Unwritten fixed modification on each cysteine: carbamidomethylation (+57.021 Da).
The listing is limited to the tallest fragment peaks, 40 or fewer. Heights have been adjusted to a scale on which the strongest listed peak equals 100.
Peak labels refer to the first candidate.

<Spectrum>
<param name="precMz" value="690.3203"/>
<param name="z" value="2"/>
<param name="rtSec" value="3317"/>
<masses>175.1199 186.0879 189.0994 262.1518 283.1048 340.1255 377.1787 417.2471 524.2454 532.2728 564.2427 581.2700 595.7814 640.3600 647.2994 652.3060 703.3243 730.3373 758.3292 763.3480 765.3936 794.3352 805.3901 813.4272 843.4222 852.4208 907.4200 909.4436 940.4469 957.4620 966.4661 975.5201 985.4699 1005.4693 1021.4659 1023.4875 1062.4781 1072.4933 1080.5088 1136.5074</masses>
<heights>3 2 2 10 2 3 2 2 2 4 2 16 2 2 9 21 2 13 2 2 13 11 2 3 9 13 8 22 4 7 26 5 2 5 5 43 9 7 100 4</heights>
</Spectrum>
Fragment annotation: 175.1199 = y1, 186.0879 = int(GQ), 262.1518 = y2, 283.1048 = b4-NH3, 340.1255 = b5-NH3, 377.1787 = y3, 524.2454 = y4, 564.2427 = y5-NH3, 581.2700 = y5, 595.7814 = y13-H2O++, 652.3060 = y6, 765.3936 = y7, 852.4208 = y8, 909.4436 = y9, 966.4661 = y10, 1005.4693 = y11-H2O, 1023.4875 = y11, 1080.5088 = y12
Possible peptides:
#1 GGGQGGGGSLAGFDSR - secure, 99%
Mods: none
Calculated mass: 1378.6226 Da
Share of listed intensity explained: 71%
Measured neutral mass: 1378.626 Da

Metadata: The study's record names Homo sapiens and Toxoplasma gondii RH. Experimental condition: strain: RH AP2XII-1 mAID / AP2XI-2 mAID; material: infected human foreskin fibroblast cells; genotype: AP2XII-1 and AP2XI-2 conditional double knockdown (auxin-inducible degron); treatment: indole-3-acetic acid (AP2 depletion); time: 48 h; medium: DMEM with 10% fetal bovine serum. The proteins were cleaved with trypsin. Measurements were performed with Q Exactive HF as the instrument.